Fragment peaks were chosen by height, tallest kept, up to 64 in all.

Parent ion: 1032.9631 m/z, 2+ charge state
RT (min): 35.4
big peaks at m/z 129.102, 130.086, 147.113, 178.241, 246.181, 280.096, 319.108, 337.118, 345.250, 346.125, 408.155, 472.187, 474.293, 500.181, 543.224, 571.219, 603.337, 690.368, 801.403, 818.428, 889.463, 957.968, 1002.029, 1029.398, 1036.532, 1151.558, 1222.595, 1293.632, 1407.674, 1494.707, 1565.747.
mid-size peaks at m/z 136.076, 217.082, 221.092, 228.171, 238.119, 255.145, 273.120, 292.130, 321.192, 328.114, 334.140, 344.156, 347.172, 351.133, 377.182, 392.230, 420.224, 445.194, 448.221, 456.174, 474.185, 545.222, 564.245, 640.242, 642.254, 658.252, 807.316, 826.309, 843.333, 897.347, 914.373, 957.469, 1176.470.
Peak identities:
1151.558 → y10
690.368 → y6
472.187 → a4
246.181 → y2
1222.595 → y11
1036.532 → y9
147.113 → y1
889.463 → y8
129.102 → y1-H2O
1494.707 → y14
1293.632 → y12
474.293 → y4
818.428 → y7
1565.747 → y15
345.250 → y3
500.181 → b4
280.096 → b2
957.968 → y18^2+ 13C
319.108 → b3-H2O
337.118 → b3
346.125 → int. SEE
571.219 → b5
1407.674 → y13
543.224 → a5
603.337 → y5
130.086 → y1-NH3
1029.398 → b10
801.403 → y7-NH3
445.194 → int. SEEV
957.469 → y18^2+
658.252 → b6
217.082 → int. SE
843.333 → b8
221.092 → int. GY
292.130 → int. GYA
474.185 → int. QSEE
273.120 → int. ASN
136.076 → immonium Y
914.373 → b9
344.156 → int. ASNA
640.242 → b6-H2O
347.172 → int. FAQ
228.171 → y2-H2O
1176.470 → b11
826.309 → b8-NH3
334.140 → int. ADF
328.114 → int. SEE-H2O
420.224 → int. KGYA
897.347 → b9-NH3
Putative IDs: {"C(triox)KGYASNAADFAQSEEVVK": 0.85}
Mods: trioxidation on C1; Chemical formula: C86H133N23O34S; Monoisotopic mass: 2063.9106 Da; Share of listed intensity explained: 87%; Bond coverage: 18 of 18; Precursor neutral mass: 2063.912 Da; Order taken from the database: none

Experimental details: Taxon: Prevotella intermedia ATCC 25611 = DSM 20706. Sample conditions: strain: ATCC 25611; medium: brain-heart infusion and tryptic soy broth with hemin, vitamin K and cysteine; time: 24 h growth. Enzymatic digestion was performed using trypsin. The instrument used was Orbitrap Fusion Lumos.